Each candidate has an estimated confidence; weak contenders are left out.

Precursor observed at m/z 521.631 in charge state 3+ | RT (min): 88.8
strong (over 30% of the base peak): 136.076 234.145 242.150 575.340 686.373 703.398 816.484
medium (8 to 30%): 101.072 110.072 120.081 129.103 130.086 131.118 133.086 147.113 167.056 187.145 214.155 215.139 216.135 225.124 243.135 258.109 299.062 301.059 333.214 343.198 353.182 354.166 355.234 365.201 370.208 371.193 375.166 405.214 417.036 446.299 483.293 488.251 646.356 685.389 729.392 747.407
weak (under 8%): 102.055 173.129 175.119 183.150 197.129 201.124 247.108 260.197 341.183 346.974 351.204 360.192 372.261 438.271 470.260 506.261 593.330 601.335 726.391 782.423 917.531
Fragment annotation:
y1 +K 147.11
y2 +S 234.15
y3 +V 333.21
y4 +L 446.30
y5 +E 575.34
y6 +Q 703.40
y7 +L 816.48
y8 +T 917.53
b2 +LQ 242.15
b3 +L 355.23
b4 +Q 483.29
b5 +Y 646.36
b6 +T 747.41
y1-H2O 129.10
y1-NH3 130.09
y2-H2O 216.14
y4-NH3 2+ 215.14
y6-H2O 685.39
y6-NH3 686.37
y6-H2O 2+ 343.20
b2-NH3 225.12
b6-H2O 729.39
a2 214.16
internal EL 243.14
internal QE 258.11
internal LQE-H2O 353.18
internal QLQ 370.21
internal LQE 371.19
internal LQY 405.21
internal QELV 470.26
internal LQYT 506.26
imm Q 101.07
imm E 102.06
imm Y 136.08
Peptide call: LQLQYTLQELVSK (confident)
PTMs: none | Source protein: Nesprin-2 (SYNE2, Q8WXH0) | Protein's organism: Homo sapiens | Precursor neutral mass: 1561.871 Da | Order not fixed by the main ion series: L1-Q2

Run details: Source organism: Homo sapiens. The sample: material: kidney tissue; method: LC-MS/MS, Q Exactive HF. Enzymatic digestion was performed using trypsin. Peptide fragmentation: HCD.